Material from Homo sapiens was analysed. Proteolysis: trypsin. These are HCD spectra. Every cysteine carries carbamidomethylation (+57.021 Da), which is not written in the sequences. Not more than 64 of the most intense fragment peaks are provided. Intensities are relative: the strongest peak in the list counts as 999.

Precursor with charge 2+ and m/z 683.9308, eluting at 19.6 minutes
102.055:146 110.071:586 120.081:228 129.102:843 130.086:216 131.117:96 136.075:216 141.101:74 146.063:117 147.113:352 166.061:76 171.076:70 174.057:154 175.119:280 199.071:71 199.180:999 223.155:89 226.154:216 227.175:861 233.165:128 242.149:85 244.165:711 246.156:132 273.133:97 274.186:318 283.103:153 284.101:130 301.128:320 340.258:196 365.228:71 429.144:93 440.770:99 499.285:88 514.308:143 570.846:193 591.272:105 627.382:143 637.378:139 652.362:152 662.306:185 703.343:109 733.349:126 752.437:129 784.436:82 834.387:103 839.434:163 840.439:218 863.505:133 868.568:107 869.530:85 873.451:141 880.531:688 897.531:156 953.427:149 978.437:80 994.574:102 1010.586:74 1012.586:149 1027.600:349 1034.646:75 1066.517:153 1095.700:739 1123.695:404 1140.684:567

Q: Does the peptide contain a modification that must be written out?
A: No.

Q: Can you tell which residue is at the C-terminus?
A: The residue is lysine (K).

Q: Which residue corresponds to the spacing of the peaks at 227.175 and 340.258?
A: The interval measures 113.083 and matches leucine or isoleucine (L/I), residue mass 113.084.

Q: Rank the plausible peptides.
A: LILFPRKPSAPK [secure, 99%]

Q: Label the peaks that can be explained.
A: 199.180: a2 | 227.175: b2 | 129.102: y1-18 | 1095.700: a10 | 244.165: y2 | 880.531: y8 | 1140.684: y10 | 1123.695: b10 | 147.113: y1 | 1027.600: y9 | 120.081: F immonium | 130.086: y1-17 | 226.154: y2-18 | 340.258: b3 | 570.846: y10^2 | 514.308: y9^2 | 627.382: y6 | 637.378: internal PRKPSA | 863.505: y8-17 | 868.568: b7 | 440.770: y8^2 | 499.285: y5 | 1034.646: b9-18

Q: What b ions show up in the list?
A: b2, b3, b7 and b10.

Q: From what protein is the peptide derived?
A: Large ribosomal subunit protein eL13 (RPL13, P26373), residues 124 to 135.

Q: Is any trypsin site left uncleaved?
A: The enzyme failed to cut after R6, giving a count of 1.

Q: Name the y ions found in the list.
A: y1, y2, y5, y6, y8, y9 and y10.